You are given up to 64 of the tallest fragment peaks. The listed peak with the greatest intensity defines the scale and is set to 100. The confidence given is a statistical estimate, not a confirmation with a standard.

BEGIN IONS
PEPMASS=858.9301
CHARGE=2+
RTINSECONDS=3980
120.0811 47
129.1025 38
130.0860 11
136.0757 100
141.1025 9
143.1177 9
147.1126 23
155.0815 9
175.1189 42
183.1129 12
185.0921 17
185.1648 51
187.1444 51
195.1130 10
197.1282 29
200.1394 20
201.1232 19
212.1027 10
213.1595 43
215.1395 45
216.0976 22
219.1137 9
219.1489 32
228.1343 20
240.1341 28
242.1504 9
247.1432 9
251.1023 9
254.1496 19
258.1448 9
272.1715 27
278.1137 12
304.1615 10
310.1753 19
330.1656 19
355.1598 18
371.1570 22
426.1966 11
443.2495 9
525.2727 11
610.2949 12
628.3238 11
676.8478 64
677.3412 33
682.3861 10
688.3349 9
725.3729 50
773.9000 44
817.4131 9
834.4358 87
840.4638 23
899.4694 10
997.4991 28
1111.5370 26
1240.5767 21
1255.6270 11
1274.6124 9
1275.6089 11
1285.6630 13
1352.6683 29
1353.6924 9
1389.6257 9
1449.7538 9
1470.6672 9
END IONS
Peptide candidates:
1) ITLDYNYPEQAVYK, confident, 99%
Mods: none | Elemental formula: C80H117N17O25 | Calculated mass: 1715.8407 Da | Precursor mass error: +2.9 ppm | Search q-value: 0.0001 | Source protein: Uncharacterized protein (PANT1444_LOCUS16718, A0A7S0F428) | Protein's organism: Phaeocystis antarctica | Measured neutral mass: 1715.846 Da
Ion assignments:
147.1126	y1 +K
310.1753	y2 +Y
834.4358	y7
997.4991	y8 +Y
1111.5370	y9 +N
1274.6124	y10 +Y
1389.6257	y11 +D
215.1395	b2 +IT
443.2495	b4 +LD
129.1025	y1-H2O
130.0860	y1-NH3
817.4131	y7-NH3
197.1282	b2-H2O
187.1444	a2
330.1656	internal-TLD
355.1598	internal-PEQ
426.1966	internal-PEQA
136.0757	immonium Y
1275.6089	y10 M+1

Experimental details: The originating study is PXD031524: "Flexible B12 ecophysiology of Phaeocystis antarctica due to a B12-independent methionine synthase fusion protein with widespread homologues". The sample was prepared from Phaeocystis antarctica. Tryptic digests of culture proteins; trap and C18 reverse-phase nano-LC (140 min gradient) on a Q Exactive Orbitrap, data-dependent top-10 MS2, label-free. Digest: trypsin. The instrument in this experiment was Q Exactive.